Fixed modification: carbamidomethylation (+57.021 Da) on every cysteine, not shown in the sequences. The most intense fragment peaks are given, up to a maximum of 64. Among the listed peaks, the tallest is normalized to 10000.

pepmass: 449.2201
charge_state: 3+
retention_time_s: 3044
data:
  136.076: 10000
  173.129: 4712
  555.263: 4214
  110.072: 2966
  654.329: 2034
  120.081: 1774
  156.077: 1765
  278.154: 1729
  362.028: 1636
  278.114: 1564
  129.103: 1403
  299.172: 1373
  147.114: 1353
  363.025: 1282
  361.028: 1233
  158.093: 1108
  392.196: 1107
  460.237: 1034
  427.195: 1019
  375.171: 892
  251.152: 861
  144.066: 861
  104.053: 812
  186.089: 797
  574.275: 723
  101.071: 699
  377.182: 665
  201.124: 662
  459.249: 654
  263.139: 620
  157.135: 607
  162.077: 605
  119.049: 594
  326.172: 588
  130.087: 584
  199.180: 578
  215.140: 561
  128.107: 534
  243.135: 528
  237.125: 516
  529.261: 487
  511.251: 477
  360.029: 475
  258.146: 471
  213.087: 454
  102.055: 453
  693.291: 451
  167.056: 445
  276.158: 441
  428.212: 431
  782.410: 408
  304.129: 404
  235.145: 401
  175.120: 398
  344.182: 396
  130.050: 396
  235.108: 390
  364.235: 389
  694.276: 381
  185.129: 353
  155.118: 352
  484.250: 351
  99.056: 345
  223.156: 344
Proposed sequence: NALETYVYNMK (99%)
Elemental formula: C60H92N14O19S
Precursor mass error: +0.1 ppm
Explained peaks:
- 147.114: y1 +K
- 278.154: y2 +M
- 392.196: y3 +N
- 555.263: y4 +Y
- 654.329: y5 +V
- 186.089: b2 +NA
- 299.172: b3 +L
- 428.212: b4 +E
- 529.261: b5 +T
- 129.103: y1-H2O
- 130.087: y1-NH3
- 375.171: y3-NH3
- 511.251: b5-H2O
- 158.093: a2
- 157.135: internal AL-CO
- 185.129: internal AL
- 215.140: internal LE-CO
- 235.145: internal YV-CO
- 243.135: internal LE
- 263.139: internal YV
- 278.114: internal YN
- 326.172: internal LET-H2O
- 344.182: internal LET
- 377.182: internal VYN
- 102.055: Imm-E
- 104.053: Imm-M
- 136.076: Imm-Y

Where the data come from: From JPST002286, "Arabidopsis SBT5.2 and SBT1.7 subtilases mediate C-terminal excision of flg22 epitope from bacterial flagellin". Recorded for this sample: organism: Arabidopsis thaliana; strain: Columbia; material: submerged culture medium; genotype: wild type; medium: B5 liquid medium with 1% sucrose; extract: Lys-C/trypsin digest. Protein cleavage by trypsin. Run on Q Exactive, fragmented with HCD.